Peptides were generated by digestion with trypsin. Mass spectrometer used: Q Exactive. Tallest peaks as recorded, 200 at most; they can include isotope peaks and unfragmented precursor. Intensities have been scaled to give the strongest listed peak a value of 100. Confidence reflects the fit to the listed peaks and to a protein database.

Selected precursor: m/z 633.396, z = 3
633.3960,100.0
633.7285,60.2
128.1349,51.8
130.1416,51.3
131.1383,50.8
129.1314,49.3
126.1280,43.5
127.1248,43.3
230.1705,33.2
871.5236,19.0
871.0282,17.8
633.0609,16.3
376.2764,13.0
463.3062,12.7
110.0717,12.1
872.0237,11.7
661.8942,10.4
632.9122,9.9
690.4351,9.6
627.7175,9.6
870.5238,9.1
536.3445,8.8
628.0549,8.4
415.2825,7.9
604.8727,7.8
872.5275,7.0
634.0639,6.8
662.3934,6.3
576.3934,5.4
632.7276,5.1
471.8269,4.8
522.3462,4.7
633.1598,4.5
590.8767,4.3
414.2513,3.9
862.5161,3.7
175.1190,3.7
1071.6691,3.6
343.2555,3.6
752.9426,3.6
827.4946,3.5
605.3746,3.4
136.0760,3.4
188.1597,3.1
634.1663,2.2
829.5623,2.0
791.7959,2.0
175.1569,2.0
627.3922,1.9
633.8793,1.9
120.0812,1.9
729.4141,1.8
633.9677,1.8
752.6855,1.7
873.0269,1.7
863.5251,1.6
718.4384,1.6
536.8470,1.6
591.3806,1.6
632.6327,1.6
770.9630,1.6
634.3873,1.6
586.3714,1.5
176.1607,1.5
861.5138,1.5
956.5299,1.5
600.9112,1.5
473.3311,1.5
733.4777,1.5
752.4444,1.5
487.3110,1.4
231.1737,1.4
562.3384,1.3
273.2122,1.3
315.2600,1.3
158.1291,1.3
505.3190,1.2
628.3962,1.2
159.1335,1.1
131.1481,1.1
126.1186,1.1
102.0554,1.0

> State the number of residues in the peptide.
The peptide has 10 residues.

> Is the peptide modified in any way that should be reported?
Yes. The peptide carries the following: a TMT 6/10/11-plex tag on the N-terminus, a TMT 6/10/11-plex tag on K2 and a TMT 6/10/11-plex tag on K10.

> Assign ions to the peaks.
  102.0554 imm(E)
  110.0717 imm(H)
  126.1186 tag reporter
  126.1280 tag reporter
  127.1248 tag reporter
  128.1349 tag reporter
  129.1314 tag reporter
  130.1416 tag reporter
  131.1383 tag reporter
  131.1481 tag reporter
  230.1705 cleaved tag
  231.1737 cleaved tag isotope
  315.2600 a1
  343.2555 b1
  376.2764 y1
  414.2513 y5++
  415.2825 b3++
  463.3062 y2
  471.8269 b4++
  487.3110 internal K[TMT6plex]E
  536.3445 b5++
  536.8470 b5++ isotope
  576.3934 y3
  604.8727 b6++
  605.3746 b6++ isotope
  627.3922 prec-H2O+++
  627.7175 prec-NH3+++
  628.0549 prec-NH3+++ isotope
  633.3960 prec+++
  633.7285 prec+++ isotope
  634.0639 prec+++ 2nd isotope
  661.8942 b7++
  662.3934 b7++ isotope
  690.4351 y4
  718.4384 b8++
  752.9426 b9-H2O++
  827.4946 y5
  829.5623 b3
  956.5299 y6
  1071.6691 b5

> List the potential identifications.
[TMT6plex]-LK[TMT6plex]EIEHNLSK[TMT6plex] - high, 99%

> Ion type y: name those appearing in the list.
y1, y2, y3, y4, y5 and y6.

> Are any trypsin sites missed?
1, on the C-terminal side of K2.

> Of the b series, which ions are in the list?
b1, b3, b4, b5, b6, b7 and b8.

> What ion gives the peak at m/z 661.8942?
At m/z 661.8942 the ion is b7++, which denotes the first 7 residues (LKEIEHN), charge 2+.